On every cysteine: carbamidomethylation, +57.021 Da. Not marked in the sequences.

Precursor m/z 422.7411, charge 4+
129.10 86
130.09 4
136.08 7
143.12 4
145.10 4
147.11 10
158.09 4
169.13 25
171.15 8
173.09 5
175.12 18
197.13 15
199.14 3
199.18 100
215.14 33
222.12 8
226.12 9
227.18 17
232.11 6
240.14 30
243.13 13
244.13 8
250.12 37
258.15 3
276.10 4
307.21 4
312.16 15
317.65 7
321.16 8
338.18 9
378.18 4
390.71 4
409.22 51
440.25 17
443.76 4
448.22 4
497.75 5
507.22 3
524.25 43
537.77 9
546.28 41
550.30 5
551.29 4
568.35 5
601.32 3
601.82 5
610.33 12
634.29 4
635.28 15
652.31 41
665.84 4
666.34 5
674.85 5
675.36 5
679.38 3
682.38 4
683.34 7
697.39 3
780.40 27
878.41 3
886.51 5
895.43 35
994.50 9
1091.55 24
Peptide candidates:
* LILEKPVDKQDAYR	99%
Elemental formula: C76H126N20O23
Bonds covered: 12 of 13
Measured neutral mass: 1686.935 Da
Order taken from the database: none
Fragment annotation:
129.10 86 n/a
130.09 4 n/a
136.08 7 Y immonium
143.12 4 n/a
145.10 4 n/a
147.11 10 n/a
158.09 4 y1-NH3
169.13 25 int(PV-CO)
171.15 8 n/a
173.09 5 n/a
175.12 18 y1
197.13 15 int(PV)
199.14 3 n/a
199.18 100 a2
215.14 33 int(LE-CO)
222.12 8 n/a
226.12 9 n/a
227.18 17 b2
232.11 6 n/a
240.14 30 int(EK-H2O)
243.13 13 int(LE)
244.13 8 int(DK)
250.12 37 n/a
258.15 3 int(EK)
276.10 4 n/a
307.21 4 n/a
312.16 15 int(PVD)
317.65 7 y5-H2O++
321.16 8 y2-NH3
338.18 9 y2
378.18 4 n/a
390.71 4 y6++
409.22 51 y3
440.25 17 int(KPVD)
443.76 4 n/a
448.22 4 y7++
497.75 5 y8++
507.22 3 y4-NH3
524.25 43 y4
537.77 9 y9-NH3++
546.28 41 y9++
550.30 5 n/a
551.29 4 n/a
568.35 5 n/a
601.32 3 y10-H2O++
601.82 5 y10-NH3++
610.33 12 y10++
634.29 4 y5-H2O
635.28 15 y5-NH3
652.31 41 y5
665.84 4 n/a
666.34 5 y11-NH3++
674.85 5 y11++
675.36 5 n/a
679.38 3 n/a
682.38 4 n/a
683.34 7 int(PVDKQD)
697.39 3 n/a
780.40 27 y6
878.41 3 y7-NH3
886.51 5 n/a
895.43 35 y7
994.50 9 y8
1091.55 24 y9

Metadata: The origin of the sample is Homo sapiens. Fragmentation by HCD.